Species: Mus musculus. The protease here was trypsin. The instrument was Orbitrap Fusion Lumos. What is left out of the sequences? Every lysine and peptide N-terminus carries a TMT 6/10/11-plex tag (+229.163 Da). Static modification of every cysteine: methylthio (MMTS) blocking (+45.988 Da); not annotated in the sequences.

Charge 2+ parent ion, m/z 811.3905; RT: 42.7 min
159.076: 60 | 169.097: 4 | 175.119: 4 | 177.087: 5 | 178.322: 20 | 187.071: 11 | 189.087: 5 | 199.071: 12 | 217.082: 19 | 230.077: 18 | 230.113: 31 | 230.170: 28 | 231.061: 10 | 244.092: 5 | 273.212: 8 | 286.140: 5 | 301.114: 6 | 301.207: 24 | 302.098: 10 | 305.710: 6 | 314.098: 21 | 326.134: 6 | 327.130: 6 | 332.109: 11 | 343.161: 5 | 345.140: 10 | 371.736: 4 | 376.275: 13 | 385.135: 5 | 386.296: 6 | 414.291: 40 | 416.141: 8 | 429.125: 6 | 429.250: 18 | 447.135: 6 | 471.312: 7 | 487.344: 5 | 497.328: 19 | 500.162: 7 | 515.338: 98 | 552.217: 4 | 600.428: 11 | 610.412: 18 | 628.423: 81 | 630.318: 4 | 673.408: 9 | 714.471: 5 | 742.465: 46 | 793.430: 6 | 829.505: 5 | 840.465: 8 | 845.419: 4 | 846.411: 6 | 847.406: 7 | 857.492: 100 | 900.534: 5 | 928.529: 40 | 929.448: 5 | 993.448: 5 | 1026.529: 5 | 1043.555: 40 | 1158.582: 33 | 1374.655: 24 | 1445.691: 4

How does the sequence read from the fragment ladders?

The precursor appears at m/z 811.3905 with charge 2+; its neutral mass is 1620.766 Da.

Stepping through the b ions from the N-terminus, beginning from a proton (1.007):
b1 301.207: +300.200 = A with the terminal +229.16
b2 414.291: +113.084 = L/I
b3 515.338: +101.047 = T
b4 628.423: +113.085 = L/I
b5 742.465: +114.042 = N
b6 857.492: +115.027 = D
b7 928.529: +71.037 = A
b8 1043.555: +115.026 = D
b9 1158.582: +115.027 = D
b11 1374.655: +216.073 = a gap, perhaps D + T, or E + S
b12 1445.691: +71.036 = A
From the final b ion to the full peptide (MH+, water subtracted): 158.07 = a gap, perhaps A + S, or G + T

These singly charged ions give only part of the sequence: ALTLNDADD{216.073}A{158.07}. I and L are not distinguished.

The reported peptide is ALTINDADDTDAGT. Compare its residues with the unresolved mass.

216.073: TD, 216.075 by calculation
158.07: GT, 158.069 by calculation
Whole peptide: calculated 1620.768 Da, measured 1620.766.

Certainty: 99%
Peak annotations: 159.076 y2-H2O, 177.087 y2, 187.071 internal DA, 189.087 internal DT-CO, 199.071 internal DT-H2O, 217.082 internal DT, 230.077 internal ND, 230.113 y3-H2O, 230.170 tag ion, 231.061 internal DD, 244.092 internal DAG, 273.212 a1, 301.114 internal NDA, 301.207 b1, 302.098 internal DAD, 314.098 internal DDT-H2O, 332.109 internal DDT, 343.161 internal IND, 345.140 y4-H2O, 386.296 a2, 414.291 b2, 416.141 internal NDAD, 447.135 internal DDTD, 487.344 a3, 497.328 b3-H2O, 515.338 b3, 600.428 a4, 610.412 b4-H2O, 628.423 b4, 714.471 a5, 742.465 b5, 840.465 b6-NH3, 857.492 b6, 900.534 a7, 928.529 b7, 1026.529 b8-NH3, 1043.555 b8, 1158.582 b9, 1374.655 b11, 1445.691 b12